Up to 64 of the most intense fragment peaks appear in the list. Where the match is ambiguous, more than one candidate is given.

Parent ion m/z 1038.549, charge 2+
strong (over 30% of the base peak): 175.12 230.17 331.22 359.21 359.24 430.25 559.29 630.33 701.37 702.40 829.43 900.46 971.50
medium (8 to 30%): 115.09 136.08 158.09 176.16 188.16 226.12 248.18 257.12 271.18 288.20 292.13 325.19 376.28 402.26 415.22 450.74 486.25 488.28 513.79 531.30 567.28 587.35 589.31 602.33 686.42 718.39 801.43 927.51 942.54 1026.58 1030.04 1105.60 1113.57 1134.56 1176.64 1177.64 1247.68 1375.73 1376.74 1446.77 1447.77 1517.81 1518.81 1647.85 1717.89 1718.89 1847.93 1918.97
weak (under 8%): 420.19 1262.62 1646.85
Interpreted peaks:
- 175.12: y1 +R
- 288.20: y2 +L
- 359.24: y3 +A
- 488.28: y4 +E
- 587.35: y5 +V
- 686.42: y6 +V
- 942.54: y8 +QQ
- 1105.60: y9 +Y
- 1176.64: y10 +A
- 1247.68: y11 +A
- 1375.73: y12 +Q
- 1446.77: y13 +A
- 1517.81: y14 +A
- 1646.85: y15 +E
- 359.21: b1 +[+229.1629]-E
- 430.25: b2 +A
- 559.29: b3 +E
- 630.33: b4 +A
- 701.37: b5 +A
- 829.43: b6 +Q
- 900.46: b7 +A
- 971.50: b8 +A
- 1134.56: b9 +Y
- 1262.62: b10 +Q
- 158.09: y1-NH3
- 271.18: y2-NH3
- 331.22: a1
- 402.26: a2
- 531.30: a3
- 602.33: a4
- 801.43: a6
- 1030.04: parent-NH3++
- 257.12: internal QQ
- 292.13: internal YQ
- 420.19: internal YQQ
- 136.08: Y immonium
- 230.17: whole tag
- 1177.64: y10 isotope
- 1376.74: y12 isotope
- 1447.77: y13 isotope
- 1518.81: y14 isotope
- 1647.85: y15 isotope
Top candidate: [+229.1629]-EAEAAQAAYQQVVEALR - 99%
Modified residues: a TMT 6/10/11-plex tag on the N-terminus
Chemical formula: C87[13C]4H147N24[15N]O30
Explained intensity: 77%
Bond coverage: 16 of 16
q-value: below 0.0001
Order taken from the database: none

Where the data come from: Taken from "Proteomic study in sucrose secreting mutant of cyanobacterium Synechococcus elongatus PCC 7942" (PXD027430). Biological source: Synechococcus elongatus PCC 7942 = FACHB-805. Recorded for this sample: strain: PCC 7942. Peptides were generated by digestion with trypsin. MS instrument: Q Exactive HF.